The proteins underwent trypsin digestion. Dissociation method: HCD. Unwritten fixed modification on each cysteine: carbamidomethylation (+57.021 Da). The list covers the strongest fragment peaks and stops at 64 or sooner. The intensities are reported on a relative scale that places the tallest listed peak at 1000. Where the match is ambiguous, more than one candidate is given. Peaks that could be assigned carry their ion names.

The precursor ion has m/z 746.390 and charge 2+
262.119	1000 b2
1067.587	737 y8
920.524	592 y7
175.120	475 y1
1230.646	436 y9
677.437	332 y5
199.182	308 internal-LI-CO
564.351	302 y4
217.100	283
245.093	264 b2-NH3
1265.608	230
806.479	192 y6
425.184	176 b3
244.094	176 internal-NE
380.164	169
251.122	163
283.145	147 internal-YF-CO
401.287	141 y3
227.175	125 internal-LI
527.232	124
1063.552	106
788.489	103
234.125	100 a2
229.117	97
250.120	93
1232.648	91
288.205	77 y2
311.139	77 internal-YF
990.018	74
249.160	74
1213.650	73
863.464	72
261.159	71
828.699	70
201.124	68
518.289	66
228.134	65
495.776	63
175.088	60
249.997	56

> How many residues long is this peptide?
Residue count: 11.

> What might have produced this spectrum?
FNYFNELYLIR
Estimated confidence: very strong, 99%

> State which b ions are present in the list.
b2 and b3.

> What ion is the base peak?
The identity of the m/z 262.119 peak is b2: the first 2 residues (FN), charge 1+.

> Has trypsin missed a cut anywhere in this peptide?
No, none.